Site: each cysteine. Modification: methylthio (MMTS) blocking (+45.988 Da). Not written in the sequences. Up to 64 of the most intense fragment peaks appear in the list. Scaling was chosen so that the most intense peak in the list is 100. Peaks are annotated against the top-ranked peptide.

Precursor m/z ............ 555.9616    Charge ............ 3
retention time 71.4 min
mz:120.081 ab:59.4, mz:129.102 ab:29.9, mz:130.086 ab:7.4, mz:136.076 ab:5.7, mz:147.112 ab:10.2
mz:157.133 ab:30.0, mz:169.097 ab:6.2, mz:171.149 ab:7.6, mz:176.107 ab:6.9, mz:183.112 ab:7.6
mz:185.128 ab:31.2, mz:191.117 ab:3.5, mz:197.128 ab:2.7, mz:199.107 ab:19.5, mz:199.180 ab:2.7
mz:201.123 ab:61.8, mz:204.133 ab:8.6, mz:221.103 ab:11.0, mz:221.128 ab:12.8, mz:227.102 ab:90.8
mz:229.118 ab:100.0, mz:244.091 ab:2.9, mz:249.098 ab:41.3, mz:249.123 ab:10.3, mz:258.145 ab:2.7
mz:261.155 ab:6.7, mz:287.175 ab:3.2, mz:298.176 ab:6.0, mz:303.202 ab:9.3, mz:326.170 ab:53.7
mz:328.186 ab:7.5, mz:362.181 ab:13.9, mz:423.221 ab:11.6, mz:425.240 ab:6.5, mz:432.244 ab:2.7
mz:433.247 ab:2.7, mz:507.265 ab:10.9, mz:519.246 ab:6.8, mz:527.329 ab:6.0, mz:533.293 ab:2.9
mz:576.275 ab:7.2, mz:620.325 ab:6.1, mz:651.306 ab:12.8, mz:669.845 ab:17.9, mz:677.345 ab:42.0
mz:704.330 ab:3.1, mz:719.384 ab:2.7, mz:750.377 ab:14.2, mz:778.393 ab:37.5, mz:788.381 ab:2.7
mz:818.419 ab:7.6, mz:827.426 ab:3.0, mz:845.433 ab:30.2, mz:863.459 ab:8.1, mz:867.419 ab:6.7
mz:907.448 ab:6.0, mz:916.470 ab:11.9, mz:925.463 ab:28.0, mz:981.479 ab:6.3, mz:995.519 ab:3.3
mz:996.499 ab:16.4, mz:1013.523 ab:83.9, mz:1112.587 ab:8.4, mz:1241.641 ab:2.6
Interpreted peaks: y1-H2O at 129.102, y1-NH3 at 130.086, y1 at 147.112, a2 at 201.123, b2 at 229.118, y2-H2O at 258.145, EVP internal at 326.170, b3 at 328.186, y7++ at 423.221, b4 at 425.240, y9++ at 507.265, y4 at 519.246, y12++ at 669.845, y13++ at 719.384, y7-H2O at 827.426, y7 at 845.433, y8 at 916.470, y9-H2O at 995.519, y9-NH3 at 996.499, y9 at 1013.523, y10 at 1112.587, y11 at 1241.641
Best candidate: VEVPEVPAPTKNEEK (prob. 0.99)
Modified residues: none; Monoisotopic mass: 1664.8621 Da; Precursor mass error: +0.5 ppm; Residues the ladder does not order: V1-E2, P9-K11, N12-E14

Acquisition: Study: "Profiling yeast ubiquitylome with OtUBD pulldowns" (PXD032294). Sample organism: Saccharomyces cerevisiae. Digestion protease: trypsin. Measured on Q Exactive.